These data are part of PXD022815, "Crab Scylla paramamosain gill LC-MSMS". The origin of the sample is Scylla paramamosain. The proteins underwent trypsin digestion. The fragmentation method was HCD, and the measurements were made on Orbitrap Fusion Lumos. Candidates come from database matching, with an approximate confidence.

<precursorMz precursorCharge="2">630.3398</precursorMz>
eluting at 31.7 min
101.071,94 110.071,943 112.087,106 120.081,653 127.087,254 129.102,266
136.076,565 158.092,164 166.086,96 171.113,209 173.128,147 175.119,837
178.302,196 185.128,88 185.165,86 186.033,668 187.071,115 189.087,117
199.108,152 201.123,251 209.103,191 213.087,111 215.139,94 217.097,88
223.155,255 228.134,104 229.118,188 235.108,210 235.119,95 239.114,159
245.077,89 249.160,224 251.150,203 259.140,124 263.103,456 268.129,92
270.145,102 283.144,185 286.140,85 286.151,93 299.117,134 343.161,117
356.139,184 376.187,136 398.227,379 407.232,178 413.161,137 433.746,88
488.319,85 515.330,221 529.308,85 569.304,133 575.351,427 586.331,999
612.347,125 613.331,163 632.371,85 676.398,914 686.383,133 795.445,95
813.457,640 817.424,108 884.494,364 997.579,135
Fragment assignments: 110.071: Imm-H; 112.087: Imm-R-NH3; 120.081: Imm-F; 158.092: y1-NH3; 175.119: y1; 185.128: internal LA; 189.087: internal TS; 201.123: internal DL-CO; 209.103: internal AH; 215.139: internal LT; 229.118: internal DL; 235.108: a2; 239.114: internal HT; 259.140: y2-NH3; 263.103: b2; 376.187: b3; 398.227: y7-H2O++; 407.232: y7++; 433.746: y8-H2O++; 488.319: y4; 575.351: y5; 676.398: y6; 795.445: y7-H2O; 813.457: y7; 884.494: y8; 997.579: y9
Proposed peptide: FDLAHTSVLTR
How sure: almost certain, 99%
Mods: none | Matched intensity: 53% | Backbone bonds with an ion: 7 of 10 | Neutral mass: 1258.665 Da | Order not fixed by the main ion series: F1-D2, V8-T10